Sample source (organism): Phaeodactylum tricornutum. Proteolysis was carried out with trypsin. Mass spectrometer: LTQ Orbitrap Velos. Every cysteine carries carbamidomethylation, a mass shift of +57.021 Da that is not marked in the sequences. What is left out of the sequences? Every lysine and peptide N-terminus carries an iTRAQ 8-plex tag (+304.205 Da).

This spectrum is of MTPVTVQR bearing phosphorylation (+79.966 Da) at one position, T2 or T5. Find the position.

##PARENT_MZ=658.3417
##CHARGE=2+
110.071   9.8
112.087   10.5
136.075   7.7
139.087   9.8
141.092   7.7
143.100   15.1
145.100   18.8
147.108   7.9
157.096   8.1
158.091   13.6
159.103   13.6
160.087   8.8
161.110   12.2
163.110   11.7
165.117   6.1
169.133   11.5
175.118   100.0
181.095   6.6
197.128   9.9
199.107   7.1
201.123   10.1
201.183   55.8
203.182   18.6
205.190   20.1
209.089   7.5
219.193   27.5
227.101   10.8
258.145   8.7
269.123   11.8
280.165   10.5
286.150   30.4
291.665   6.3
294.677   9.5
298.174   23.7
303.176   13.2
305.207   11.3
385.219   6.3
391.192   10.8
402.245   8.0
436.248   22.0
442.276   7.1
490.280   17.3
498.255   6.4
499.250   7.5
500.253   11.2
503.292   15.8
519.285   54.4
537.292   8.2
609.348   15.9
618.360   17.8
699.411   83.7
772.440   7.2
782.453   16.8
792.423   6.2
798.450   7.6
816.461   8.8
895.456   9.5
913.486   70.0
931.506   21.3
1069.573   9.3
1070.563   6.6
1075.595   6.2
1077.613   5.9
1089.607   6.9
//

What is seen for y4 at 503.292 and y6 at 699.411 fits T2 and does not fit T5. The residue carrying it is T2: MT[+79.9663]PVTVQR.

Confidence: 0.99
Fragment ions: 112.087 imm. R-NH3, 158.091 y1-NH3, 175.118 y1, 280.165 int. PVT-H2O, 286.150 y2-NH3, 298.174 int. PVT, 303.176 y2, 385.219 y3-NH3, 402.245 y3, 436.248 b1, 503.292 y4, 519.285 b2-H3PO4, 609.348 prec-H3PO4++, 699.411 y6, 782.453 y7-H3PO4, 816.461 b5-H3PO4